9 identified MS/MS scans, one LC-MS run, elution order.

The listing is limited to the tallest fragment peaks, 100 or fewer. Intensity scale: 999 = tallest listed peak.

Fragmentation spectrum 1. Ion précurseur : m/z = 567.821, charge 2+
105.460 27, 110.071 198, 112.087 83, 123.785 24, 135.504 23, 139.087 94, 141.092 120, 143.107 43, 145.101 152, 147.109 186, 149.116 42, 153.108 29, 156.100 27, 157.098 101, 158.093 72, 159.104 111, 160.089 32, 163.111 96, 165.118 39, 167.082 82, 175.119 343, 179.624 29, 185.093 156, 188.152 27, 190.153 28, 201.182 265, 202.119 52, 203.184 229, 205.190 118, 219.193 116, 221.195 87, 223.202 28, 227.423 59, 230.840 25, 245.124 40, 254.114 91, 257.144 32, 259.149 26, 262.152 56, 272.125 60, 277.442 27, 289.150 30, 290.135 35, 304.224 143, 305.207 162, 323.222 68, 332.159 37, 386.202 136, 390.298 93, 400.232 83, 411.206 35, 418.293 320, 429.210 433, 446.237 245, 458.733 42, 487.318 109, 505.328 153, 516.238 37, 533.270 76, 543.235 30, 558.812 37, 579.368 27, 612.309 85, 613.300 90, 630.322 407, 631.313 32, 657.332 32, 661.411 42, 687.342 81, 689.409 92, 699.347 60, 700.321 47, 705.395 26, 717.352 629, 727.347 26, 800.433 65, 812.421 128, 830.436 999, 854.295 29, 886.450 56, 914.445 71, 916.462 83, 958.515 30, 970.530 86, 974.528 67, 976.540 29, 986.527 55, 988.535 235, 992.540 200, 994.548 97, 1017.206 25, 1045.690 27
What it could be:
- [+304.2054]-LSPSPSSR, 0.99
Matched peaks: 175.119 = y1, 262.152 = y2, 446.237 = y4, 533.270 = y5, 630.322 = y6, 717.352 = y7, 418.293 = b1, 505.328 = b2, 689.409 = b4, 158.093 = y1-NH3, 245.124 = y2-NH3, 332.159 = y3-NH3, 429.210 = y4-NH3, 516.238 = y5-NH3, 612.309 = y6-H2O, 613.300 = y6-NH3, 699.347 = y7-H2O, 700.321 = y7-NH3, 487.318 = b2-H2O, 390.298 = a1, 558.812 = precursor-H2O++, 254.114 = int SPS-H2O, 272.125 = int SPS, 112.087 = immonium R-NH3

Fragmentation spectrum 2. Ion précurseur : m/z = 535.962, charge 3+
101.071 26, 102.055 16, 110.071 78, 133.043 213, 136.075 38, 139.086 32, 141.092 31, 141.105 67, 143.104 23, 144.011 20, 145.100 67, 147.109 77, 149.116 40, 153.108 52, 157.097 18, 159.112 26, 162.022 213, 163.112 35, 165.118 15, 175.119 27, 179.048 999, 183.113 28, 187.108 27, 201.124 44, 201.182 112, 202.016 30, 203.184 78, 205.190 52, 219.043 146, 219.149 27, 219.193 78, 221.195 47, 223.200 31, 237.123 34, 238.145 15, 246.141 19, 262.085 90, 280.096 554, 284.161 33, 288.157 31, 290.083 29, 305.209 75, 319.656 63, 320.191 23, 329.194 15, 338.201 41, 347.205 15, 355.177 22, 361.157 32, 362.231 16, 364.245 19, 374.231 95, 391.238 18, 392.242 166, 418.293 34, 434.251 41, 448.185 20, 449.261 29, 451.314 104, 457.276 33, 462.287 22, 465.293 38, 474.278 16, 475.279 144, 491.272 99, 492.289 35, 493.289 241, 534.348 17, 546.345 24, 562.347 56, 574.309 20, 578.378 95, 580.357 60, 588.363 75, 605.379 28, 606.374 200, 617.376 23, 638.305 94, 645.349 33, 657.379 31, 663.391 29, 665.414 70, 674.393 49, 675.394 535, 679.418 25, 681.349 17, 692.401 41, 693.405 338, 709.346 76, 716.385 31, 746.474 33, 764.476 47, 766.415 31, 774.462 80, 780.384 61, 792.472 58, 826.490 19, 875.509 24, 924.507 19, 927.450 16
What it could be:
- [+304.2054]-EGM[+15.9949]AAFVEK[+304.2054], 0.90
Matched peaks: 451.314 = y1, 580.357 = y2, 679.418 = y3, 826.490 = y4, 449.261 = y5++, 434.251 = b1, 491.272 = b2, 638.305 = b3, 709.346 = b4, 780.384 = b5, 927.450 = b6, 562.347 = y2-H2O, 574.309 = b3-CH4SO, 645.349 = b4-CH4SO, 716.385 = b5-CH4SO, 681.349 = a4, 102.055 = immonium E, 305.209 = tag ion

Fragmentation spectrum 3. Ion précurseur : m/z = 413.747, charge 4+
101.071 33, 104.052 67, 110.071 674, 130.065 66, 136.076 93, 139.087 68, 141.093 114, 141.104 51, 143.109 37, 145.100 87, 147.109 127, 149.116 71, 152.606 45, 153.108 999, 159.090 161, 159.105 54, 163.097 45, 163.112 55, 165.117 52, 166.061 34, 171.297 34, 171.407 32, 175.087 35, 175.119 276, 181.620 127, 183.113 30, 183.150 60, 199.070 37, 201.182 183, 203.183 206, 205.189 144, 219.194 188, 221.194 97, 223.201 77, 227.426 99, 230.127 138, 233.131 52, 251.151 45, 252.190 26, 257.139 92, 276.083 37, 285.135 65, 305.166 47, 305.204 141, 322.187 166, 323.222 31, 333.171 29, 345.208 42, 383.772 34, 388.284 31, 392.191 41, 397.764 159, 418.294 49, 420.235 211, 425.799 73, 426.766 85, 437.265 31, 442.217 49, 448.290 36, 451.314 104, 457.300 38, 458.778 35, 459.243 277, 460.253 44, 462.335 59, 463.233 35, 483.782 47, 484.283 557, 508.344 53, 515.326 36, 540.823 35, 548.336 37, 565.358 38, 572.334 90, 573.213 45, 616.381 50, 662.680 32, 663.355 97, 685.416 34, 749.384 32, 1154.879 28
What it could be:
- [+304.2054]-DK[+304.2054]DLIHFR, 0.99
Matched peaks: 175.119 = y1, 322.187 = y2, 459.243 = y3, 230.127 = y3++, 572.334 = y4, 685.416 = y5, 420.235 = b1, 426.766 = b2++, 484.283 = b3++, 540.823 = b4++, 305.166 = y2-NH3, 442.217 = y3-NH3, 110.071 = immonium H

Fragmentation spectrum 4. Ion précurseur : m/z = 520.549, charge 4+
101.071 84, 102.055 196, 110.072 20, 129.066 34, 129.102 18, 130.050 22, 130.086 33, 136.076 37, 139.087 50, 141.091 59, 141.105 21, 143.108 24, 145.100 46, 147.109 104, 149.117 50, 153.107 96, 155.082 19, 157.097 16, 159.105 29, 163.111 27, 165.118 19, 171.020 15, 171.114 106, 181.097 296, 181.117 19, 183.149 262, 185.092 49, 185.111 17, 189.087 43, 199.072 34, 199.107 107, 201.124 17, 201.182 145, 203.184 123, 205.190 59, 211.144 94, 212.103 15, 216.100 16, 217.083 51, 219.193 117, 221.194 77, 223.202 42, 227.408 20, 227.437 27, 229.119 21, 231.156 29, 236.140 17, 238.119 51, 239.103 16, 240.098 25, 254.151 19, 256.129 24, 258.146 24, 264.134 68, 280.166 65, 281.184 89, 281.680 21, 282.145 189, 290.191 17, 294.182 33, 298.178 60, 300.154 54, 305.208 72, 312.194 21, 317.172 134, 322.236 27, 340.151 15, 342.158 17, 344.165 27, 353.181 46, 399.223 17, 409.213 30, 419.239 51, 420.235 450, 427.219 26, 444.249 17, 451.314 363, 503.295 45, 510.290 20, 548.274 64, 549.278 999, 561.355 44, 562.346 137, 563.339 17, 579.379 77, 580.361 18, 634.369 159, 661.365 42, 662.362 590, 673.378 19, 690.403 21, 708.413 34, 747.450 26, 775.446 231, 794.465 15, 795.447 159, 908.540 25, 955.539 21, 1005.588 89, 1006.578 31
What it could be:
- [+304.2054]-DEILPTTPISEQK[+304.2054], 0.99
Matched peaks: 451.314 = y1, 579.379 = y2, 290.191 = y2++, 708.413 = y3, 795.447 = y4, 908.540 = y5, 1005.588 = y6, 503.295 = y6++, 420.235 = b1, 549.278 = b2, 662.362 = b3, 775.446 = b4, 562.346 = y2-NH3, 281.680 = y2-NH3++, 690.403 = y3-H2O, 955.539 = b6-H2O, 634.369 = a3, 747.450 = a4, 171.114 = int PT-CO, 181.097 = int PT-H2O, 183.149 = int LP-CO, 199.107 = int PT, 201.124 = int IS, 211.144 = int LP, 282.145 = int PTT-H2O, 300.154 = int PTT, 399.223 = int TPIS, 427.219 = int PISE, 510.290 = int PTTPI, 101.071 = immonium Q, 102.055 = immonium E

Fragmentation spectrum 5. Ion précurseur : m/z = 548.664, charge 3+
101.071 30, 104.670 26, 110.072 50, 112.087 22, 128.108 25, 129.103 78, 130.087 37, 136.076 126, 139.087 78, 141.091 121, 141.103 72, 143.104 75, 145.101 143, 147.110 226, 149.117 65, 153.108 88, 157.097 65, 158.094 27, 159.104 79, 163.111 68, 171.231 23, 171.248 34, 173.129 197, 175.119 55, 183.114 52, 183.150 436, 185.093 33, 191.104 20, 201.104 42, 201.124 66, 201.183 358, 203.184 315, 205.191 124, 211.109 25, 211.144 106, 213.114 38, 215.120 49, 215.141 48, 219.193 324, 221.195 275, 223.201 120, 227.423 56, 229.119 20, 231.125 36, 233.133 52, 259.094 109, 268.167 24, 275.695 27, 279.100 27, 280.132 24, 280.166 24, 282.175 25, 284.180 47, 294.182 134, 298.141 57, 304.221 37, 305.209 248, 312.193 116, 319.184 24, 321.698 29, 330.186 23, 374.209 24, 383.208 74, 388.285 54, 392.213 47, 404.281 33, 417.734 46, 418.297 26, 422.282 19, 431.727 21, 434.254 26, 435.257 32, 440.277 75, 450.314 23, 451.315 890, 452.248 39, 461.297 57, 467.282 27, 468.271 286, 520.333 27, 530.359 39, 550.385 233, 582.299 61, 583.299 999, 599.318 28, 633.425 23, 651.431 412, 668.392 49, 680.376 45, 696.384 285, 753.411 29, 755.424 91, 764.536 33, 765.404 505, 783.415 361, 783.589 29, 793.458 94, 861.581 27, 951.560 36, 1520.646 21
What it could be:
- [+304.2054]-YDLSPITVK[+304.2054], 0.99
Matched peaks: 451.315 = y1, 550.385 = y2, 275.695 = y2++, 651.431 = y3, 468.271 = b1, 583.299 = b2, 696.384 = b3, 783.415 = b4, 633.425 = y3-H2O, 422.282 = y5-H2O++, 765.404 = b4-H2O, 440.277 = a1, 668.392 = a3, 755.424 = a4, 157.097 = int SP-CO, 173.129 = int LS-CO, 183.114 = int LS-H2O, 183.150 = int PI-CO, 185.093 = int SP, 201.124 = int LS, 211.144 = int PI, 229.119 = int DL, 294.182 = int PIT-H2O, 312.193 = int PIT, 136.076 = immonium Y, 305.209 = tag ion

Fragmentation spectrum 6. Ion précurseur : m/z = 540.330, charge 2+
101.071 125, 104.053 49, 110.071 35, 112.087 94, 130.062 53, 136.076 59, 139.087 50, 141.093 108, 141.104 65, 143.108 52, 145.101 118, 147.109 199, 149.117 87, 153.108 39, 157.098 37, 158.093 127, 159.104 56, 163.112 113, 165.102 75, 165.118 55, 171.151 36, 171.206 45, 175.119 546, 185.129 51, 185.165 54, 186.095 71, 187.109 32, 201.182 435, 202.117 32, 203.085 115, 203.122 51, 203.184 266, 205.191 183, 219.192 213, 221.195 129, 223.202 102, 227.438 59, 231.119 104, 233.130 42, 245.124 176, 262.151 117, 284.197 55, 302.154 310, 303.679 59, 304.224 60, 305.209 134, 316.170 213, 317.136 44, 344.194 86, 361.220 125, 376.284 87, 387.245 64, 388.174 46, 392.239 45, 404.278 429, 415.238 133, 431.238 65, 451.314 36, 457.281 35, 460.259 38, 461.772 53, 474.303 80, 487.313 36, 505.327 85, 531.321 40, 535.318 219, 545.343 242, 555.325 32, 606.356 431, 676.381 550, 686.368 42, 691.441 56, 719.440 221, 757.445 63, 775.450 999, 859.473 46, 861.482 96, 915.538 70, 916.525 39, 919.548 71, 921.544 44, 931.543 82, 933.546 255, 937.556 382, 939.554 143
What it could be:
- [+304.2054]-VMALVSR, 0.99
Matched peaks: 175.119 = y1, 262.151 = y2, 361.220 = y3, 474.303 = y4, 545.343 = y5, 676.381 = y6, 404.278 = b1, 535.318 = b2, 606.356 = b3, 719.440 = b4, 158.093 = y1-NH3, 245.124 = y2-NH3, 344.194 = y3-NH3, 457.281 = y4-NH3, 376.284 = a1, 531.321 = precursor-H2O++, 284.197 = int ALV, 316.170 = int MAL, 415.238 = int MALV, 104.053 = immonium M, 112.087 = immonium R-NH3

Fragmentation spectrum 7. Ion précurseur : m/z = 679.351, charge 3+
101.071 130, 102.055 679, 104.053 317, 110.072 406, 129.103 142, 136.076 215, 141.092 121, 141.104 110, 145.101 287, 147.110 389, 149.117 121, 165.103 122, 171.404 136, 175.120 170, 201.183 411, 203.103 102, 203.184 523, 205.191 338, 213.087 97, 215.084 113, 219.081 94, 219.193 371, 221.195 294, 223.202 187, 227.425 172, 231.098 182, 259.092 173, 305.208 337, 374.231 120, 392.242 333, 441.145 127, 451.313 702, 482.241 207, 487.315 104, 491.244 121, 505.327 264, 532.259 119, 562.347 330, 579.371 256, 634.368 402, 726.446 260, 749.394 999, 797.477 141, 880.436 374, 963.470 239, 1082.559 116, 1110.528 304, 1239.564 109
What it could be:
- [+304.2054]-SIEDMTEEAFQK[+304.2054], 0.99
Matched peaks: 451.313 = y1, 579.371 = y2, 726.446 = y3, 797.477 = y4, 392.242 = b1, 505.327 = b2, 634.368 = b3, 749.394 = b4, 880.436 = b5, 1110.528 = b7, 1239.564 = b8, 562.347 = y2-NH3, 487.315 = b2-H2O, 963.470 = b6-H2O, 203.103 = int TE-CO, 213.087 = int TE-H2O, 231.098 = int TE, 259.092 = int EE, 101.071 = immonium Q, 102.055 = immonium E, 104.053 = immonium M

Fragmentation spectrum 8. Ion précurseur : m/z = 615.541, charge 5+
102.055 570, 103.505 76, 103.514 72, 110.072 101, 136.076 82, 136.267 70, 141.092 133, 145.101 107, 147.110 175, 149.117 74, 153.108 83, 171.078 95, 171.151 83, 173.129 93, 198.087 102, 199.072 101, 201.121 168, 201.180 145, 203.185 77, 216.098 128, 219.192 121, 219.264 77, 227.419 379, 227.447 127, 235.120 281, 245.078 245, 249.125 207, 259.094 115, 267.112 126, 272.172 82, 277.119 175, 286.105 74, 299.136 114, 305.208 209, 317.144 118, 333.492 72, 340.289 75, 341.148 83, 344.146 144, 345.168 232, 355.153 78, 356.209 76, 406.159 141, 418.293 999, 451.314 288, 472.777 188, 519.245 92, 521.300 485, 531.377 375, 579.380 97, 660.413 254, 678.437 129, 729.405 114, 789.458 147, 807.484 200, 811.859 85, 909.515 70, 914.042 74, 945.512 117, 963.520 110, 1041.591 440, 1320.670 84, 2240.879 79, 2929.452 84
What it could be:
- [+304.2054]-LIEESSIDEVVVTNTVPHEVQK[+304.2054], 0.99
Matched peaks: 451.314 = y1, 579.380 = y2, 678.437 = y3, 807.484 = y4, 472.777 = y5++, 1041.591 = y6, 521.300 = y6++, 418.293 = b1, 531.377 = b2, 660.413 = b3, 789.458 = b4, 963.520 = b6, 1320.670 = b9, 945.512 = b6-H2O, 317.144 = int TNT, 102.055 = immonium E, 110.072 = immonium H, 305.208 = tag ion

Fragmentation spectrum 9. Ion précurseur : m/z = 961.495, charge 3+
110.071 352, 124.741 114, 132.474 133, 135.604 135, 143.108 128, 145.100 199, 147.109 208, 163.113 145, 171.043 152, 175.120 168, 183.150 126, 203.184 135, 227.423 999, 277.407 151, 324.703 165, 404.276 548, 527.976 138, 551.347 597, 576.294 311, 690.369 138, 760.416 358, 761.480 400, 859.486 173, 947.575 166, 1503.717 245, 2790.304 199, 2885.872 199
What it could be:
- [+304.2054]-VFPLVSC[+57.0215]VSSPSDENTVALGC[+57.0215]LAR, 0.90
Matched peaks: 175.120 = y1, 576.294 = y5, 760.416 = y7, 859.486 = y8, 404.276 = b1, 551.347 = b2, 761.480 = b4, 947.575 = b6

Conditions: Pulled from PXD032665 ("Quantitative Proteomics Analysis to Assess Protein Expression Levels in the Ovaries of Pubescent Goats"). Organism: Capra hircus. Sample details: strain: Anhui white goat; material: ovary; itraq mix: prepubertal and pubertal ovaries. The proteins underwent trypsin digestion. The experiment used Q Exactive HF as its mass spectrometer.